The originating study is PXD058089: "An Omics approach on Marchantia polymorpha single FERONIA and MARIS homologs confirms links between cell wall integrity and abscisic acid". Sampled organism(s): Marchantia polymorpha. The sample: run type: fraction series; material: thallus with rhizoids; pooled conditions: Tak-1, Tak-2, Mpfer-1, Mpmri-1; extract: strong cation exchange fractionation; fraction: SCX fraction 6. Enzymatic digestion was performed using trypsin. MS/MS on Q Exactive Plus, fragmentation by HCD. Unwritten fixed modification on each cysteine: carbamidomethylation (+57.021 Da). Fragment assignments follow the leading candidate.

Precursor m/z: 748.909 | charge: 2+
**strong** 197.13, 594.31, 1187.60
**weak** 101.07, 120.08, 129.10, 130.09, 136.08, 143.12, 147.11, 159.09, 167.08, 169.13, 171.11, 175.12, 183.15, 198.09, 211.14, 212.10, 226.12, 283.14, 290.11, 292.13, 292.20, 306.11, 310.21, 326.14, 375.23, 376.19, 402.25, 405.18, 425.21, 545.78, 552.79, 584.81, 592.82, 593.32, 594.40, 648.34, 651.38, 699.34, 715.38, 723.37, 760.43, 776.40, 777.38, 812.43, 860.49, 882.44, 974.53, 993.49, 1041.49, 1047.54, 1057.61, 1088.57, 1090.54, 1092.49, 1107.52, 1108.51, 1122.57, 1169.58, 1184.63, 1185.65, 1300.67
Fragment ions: y11++ = 594.31, y11 = 1187.60, b2 = 197.13, imm Y = 136.08, y10 = 1090.54, a2 = 169.13, y10++ = 545.78, y1 = 147.11, y1-H2O = 129.10, b3 = 310.21, PI internal = 211.14, PI-CO internal = 183.15, y9 = 993.49, y1-NH3 = 130.09, b3-H2O = 292.20, y6 = 723.37, y3 = 376.19, y11-H2O = 1169.58
Suggested sequence: VPIPPGNVYAINDK
How sure: secure
Modifications: none
Elemental formula: C69H109N17O20
Theoretical neutral mass: 1495.8035 Da
Bond coverage: 7 of 13
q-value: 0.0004
Measured neutral mass: 1495.803 Da
Residues the ladder does not order: V1-P2, G6-V8, Y9-I11, N12-D13